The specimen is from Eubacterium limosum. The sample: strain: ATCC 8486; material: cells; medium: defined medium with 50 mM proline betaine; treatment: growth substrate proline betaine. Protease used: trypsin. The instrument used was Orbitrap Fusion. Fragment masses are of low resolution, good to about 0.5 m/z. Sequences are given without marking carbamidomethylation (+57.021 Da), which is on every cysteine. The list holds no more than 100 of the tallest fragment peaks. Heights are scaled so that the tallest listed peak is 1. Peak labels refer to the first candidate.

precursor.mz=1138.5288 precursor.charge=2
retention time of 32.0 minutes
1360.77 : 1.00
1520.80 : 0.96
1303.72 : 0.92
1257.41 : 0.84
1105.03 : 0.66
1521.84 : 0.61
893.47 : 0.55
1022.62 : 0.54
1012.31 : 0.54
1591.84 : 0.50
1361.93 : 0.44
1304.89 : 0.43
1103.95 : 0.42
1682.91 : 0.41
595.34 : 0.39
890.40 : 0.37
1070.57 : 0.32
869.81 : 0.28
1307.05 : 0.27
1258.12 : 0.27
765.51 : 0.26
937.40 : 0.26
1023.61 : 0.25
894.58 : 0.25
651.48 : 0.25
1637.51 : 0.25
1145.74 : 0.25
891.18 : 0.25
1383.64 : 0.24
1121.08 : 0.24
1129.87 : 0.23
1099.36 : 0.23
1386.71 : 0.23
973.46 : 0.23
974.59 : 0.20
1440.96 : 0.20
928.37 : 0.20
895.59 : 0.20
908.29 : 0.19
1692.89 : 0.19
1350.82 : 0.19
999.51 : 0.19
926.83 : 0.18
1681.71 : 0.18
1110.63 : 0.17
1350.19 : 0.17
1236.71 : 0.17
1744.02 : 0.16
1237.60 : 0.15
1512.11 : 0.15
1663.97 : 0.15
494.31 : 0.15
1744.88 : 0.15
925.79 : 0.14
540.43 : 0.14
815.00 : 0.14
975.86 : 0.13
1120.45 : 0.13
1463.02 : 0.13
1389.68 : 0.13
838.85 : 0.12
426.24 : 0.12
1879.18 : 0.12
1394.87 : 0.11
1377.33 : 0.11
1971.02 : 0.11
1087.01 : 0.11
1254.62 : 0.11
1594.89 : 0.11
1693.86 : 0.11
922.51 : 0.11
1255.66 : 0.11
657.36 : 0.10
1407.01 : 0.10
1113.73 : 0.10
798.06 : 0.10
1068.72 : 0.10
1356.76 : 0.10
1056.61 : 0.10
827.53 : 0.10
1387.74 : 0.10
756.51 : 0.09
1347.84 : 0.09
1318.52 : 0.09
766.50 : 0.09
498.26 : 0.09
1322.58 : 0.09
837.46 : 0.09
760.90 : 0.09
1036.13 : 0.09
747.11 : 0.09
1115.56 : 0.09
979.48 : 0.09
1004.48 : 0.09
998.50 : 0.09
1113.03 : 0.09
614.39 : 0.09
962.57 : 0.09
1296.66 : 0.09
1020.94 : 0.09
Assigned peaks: 426.24 b3, 494.31 y4, 595.34 y5, 657.36 a6, 756.51 b7, 760.90 y15 2+, 765.51 y7, 766.50 y7 iso1, 890.40 y18 2+, 893.47 y9, 894.58 y9 iso1, 973.46 b9, 1022.62 y10, 1023.61 y10 iso1, 1070.57 b10, 1129.87 parent-H2O 2+, 1236.71 b12-H2O, 1237.60 b12-H2O iso1, 1254.62 b12, 1255.66 b12 iso1, 1303.72 y13, 1304.89 y13 iso1, 1360.77 y14, 1361.93 y14 iso1, 1383.64 b13, 1520.80 y15, 1521.84 y15 iso1, 1591.84 y16, 1663.97 b17-H2O, 1692.89 y17, 1693.86 y17 iso1, 1971.02 b20
Ranked matches:
1. YYVASTACGPALEGAGLTMGMR, high, 99%
Error: -0.2 ppm; Matched intensity: 46%; Observed mass: 2275.043 Da; Stretches of unproven order: Y1-V3, A11-L12, G14-A15, G16-L17, M19-G20, M21-R22